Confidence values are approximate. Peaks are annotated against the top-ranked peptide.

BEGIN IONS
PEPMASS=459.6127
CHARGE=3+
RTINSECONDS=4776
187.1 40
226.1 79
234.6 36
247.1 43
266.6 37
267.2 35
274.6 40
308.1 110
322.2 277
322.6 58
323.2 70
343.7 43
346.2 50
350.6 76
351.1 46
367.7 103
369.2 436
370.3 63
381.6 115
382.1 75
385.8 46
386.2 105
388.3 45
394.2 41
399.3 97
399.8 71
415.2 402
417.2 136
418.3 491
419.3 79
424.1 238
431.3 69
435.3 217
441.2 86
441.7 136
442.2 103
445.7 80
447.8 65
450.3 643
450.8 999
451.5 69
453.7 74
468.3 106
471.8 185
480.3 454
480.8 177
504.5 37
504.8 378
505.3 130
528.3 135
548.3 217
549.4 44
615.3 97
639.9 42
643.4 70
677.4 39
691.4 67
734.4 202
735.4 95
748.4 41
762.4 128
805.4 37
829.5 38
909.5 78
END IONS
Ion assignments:
274.6,y4^2
322.2,y2
367.7,y6^2
415.2,b5^2
417.2,y3-H2O
418.3,b1
419.3,b1+i
435.3,y3
480.3,y8^2
528.3,b7^2
548.3,y4
549.4,y4+i
615.3,a3
643.4,b3
677.4,y5
734.4,y6
735.4,y6+i
829.5,b5
Best match: [TMTpro]-IPQGEILFR
Match confidence: 99%
Chemical formula: C58[13C]7H106N14[15N]2O16
Monoisotopic mass: 1375.8148 Da
Error: +1.0 ppm
Intensity explained: 35%
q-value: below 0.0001
Neutral mass: 1375.816 Da
Order taken from the database: P2-Q3, F8-R9

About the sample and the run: Species sampled: Streptomyces formicae. The sample: material: whole-cell biomass; medium: SFM agar; time: 5 days growth. The protein sample was treated with trypsin for digestion. Fragmentation was carried out by CID, with Orbitrap Eclipse as the instrument. Fragment tolerance: 0.5 m/z.